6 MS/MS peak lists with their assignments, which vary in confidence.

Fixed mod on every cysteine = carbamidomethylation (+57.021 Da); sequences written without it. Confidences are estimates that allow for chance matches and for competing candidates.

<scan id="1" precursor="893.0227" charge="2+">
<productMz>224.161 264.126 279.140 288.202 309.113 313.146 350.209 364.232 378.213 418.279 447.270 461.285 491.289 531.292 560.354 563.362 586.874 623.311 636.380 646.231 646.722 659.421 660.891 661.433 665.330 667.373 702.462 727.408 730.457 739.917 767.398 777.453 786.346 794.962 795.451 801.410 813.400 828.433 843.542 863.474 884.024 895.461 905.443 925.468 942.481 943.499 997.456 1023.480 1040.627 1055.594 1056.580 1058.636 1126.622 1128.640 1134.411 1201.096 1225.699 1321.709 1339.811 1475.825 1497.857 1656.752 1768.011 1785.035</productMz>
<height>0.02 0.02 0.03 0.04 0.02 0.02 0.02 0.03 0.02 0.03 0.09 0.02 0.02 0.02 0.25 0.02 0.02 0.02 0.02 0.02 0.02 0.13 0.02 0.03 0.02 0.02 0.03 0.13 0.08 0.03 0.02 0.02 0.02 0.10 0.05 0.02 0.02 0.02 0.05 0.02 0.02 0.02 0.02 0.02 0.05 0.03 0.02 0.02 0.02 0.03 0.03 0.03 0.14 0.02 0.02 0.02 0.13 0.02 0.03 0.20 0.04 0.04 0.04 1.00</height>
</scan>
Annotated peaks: none made
Candidate peptides: none found

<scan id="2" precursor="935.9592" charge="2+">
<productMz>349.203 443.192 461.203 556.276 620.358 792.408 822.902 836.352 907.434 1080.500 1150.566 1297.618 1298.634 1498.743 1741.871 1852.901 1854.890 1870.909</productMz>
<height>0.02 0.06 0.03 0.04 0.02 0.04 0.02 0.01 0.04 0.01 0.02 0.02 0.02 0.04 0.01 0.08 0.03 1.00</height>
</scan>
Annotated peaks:
b4-H2O	443.19
b4	461.20
y15	1741.87
Candidate peptides:
1) EFPSMLALDGYIQACR (50%)

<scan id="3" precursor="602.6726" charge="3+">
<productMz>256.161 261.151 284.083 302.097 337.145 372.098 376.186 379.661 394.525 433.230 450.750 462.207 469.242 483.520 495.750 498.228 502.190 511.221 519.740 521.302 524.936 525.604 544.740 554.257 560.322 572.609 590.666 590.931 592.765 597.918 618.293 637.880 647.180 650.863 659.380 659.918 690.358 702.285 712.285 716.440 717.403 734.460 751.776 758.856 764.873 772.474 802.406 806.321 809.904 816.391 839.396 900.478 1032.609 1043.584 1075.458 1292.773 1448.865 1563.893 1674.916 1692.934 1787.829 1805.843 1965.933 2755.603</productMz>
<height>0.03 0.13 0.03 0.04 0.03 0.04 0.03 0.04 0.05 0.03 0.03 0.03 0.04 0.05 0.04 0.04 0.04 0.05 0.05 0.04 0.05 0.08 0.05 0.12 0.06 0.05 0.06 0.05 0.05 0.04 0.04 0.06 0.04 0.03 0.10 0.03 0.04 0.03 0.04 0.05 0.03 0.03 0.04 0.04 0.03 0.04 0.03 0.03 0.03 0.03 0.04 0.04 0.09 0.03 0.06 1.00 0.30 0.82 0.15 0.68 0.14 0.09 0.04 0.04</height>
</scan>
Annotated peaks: none made
Candidate peptides: no confident match

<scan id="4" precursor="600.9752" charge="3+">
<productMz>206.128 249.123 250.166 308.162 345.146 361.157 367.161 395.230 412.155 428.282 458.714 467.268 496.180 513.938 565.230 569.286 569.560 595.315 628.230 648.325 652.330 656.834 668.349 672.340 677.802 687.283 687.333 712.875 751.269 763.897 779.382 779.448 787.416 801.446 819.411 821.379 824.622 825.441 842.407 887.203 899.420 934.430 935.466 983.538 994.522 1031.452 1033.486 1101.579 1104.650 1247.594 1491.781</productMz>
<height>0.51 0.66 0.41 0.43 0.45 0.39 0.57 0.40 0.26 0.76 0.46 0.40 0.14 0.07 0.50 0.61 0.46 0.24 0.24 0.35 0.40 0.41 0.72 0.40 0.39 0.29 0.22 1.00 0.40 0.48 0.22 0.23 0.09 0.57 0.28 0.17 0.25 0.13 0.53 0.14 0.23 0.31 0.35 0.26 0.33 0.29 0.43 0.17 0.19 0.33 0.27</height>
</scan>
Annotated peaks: none made
Candidate peptides: unassigned

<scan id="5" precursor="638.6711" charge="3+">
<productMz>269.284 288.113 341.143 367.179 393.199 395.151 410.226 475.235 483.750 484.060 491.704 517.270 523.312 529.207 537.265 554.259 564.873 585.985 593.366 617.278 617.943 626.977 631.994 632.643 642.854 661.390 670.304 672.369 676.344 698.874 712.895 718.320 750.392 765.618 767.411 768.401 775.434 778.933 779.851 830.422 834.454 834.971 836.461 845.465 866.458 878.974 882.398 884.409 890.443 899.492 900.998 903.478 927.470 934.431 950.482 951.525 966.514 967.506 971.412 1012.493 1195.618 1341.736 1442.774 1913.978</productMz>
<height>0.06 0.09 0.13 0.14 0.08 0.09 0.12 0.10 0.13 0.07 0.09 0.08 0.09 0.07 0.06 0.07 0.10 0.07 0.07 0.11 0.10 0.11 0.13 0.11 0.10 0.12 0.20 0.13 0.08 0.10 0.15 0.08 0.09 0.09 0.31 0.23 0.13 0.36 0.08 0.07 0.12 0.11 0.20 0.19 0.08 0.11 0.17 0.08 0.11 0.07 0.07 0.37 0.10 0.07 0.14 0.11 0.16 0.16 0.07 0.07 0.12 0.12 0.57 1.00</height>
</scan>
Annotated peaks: none made
Candidate peptides: unidentified

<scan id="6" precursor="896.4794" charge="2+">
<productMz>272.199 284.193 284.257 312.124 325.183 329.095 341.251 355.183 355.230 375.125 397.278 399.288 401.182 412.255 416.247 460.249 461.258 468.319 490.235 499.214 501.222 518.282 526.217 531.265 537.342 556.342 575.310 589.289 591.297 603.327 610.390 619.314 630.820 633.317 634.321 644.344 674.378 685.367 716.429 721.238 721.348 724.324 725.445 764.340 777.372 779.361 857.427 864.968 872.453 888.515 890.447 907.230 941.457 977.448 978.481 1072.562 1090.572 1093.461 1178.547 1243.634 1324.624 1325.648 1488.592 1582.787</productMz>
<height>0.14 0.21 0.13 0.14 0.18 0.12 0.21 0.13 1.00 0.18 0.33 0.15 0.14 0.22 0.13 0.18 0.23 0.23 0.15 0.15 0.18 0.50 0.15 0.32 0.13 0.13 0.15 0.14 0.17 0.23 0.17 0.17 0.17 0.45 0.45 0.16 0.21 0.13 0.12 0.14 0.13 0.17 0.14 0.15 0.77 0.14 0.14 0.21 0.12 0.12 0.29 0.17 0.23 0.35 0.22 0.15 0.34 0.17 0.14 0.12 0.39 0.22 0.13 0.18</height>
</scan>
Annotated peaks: none made
Candidate peptides: unidentified

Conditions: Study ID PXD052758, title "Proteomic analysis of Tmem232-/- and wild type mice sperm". Source organism: Mus musculus. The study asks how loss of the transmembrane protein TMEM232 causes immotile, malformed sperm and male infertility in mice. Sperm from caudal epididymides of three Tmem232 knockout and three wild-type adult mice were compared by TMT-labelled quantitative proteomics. Enzyme used for proteolysis: trypsin. The instrument used was timsTOF Pro. Note that fragments of known charge are reported as if singly charged.